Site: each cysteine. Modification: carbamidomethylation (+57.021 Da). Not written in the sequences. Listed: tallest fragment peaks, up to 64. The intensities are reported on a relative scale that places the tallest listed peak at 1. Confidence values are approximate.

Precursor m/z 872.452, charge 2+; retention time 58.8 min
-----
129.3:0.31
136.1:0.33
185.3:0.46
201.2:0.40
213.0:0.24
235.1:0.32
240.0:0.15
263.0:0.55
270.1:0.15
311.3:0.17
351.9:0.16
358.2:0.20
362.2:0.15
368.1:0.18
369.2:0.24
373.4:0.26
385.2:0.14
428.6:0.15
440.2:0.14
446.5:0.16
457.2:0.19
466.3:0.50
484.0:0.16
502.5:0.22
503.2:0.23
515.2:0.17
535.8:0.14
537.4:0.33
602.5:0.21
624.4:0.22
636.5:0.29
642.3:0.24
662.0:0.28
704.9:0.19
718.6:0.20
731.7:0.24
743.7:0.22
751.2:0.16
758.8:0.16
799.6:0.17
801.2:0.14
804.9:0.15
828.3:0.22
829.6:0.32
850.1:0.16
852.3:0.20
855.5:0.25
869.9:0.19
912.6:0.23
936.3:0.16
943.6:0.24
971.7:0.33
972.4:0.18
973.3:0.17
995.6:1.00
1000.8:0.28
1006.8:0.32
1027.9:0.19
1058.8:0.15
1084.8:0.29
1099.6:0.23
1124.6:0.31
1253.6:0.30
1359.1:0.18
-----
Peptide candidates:
1) VYVEEEPVYVAPPPR [firm]
Mods: none
Formula: C82H122N18O24
Calculated mass: 1742.8879 Da
Matched intensity: 32%
Backbone bonds with an ion: 10 of 14
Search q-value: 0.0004
Observed mass: 1742.889 Da
Matched peaks:
* 369.2 = y3
* 466.3 = y4
* 537.4 = y5
* 636.5 = y6
* 799.6 = y7
* 995.6 = y9
* 1124.6 = y10
* 1253.6 = y11
* 263.0 = b2
* 362.2 = b3
* 602.5 = b5-H2O
* 828.3 = b7-H2O
* 235.1 = a2
* 136.1 = imm Y

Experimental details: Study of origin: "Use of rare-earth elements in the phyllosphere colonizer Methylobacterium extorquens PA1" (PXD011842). The biological material was derived from Methylorubrum extorquens PA1. The sample: strain: PA1; material: bacterial cells. The enzyme used for digestion was trypsin. The instrument was Orbitrap Fusion, and the fragmentation method was HCD. MS2 resolution: low (0.5 m/z tolerance).